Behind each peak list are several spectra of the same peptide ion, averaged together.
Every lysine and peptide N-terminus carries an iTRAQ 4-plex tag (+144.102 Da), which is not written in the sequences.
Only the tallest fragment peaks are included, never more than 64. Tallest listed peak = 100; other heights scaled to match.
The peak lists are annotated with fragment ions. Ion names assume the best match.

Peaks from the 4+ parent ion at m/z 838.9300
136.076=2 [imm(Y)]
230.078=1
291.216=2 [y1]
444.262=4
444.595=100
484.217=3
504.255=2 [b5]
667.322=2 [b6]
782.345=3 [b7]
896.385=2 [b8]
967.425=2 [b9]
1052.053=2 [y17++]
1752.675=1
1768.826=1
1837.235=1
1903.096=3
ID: GGSTGYDNAVALPAGGRGDEEELSKENVK (confidence 90%)
Chemical formula: C133[13C]9H230N39[15N]3O51 | Calculated monoisotopic mass: 3351.6908 Da | Explained intensity: 13% | Protein: Oxygen-evolving enhancer protein 1-2, chloroplastic (PSBO2, Q9S841) | Residues whose order the peaks leave open: G1-G5, V10-L12, P13-V28

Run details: The biological material was derived from Arabidopsis thaliana. The experiment used HCD for fragmentation.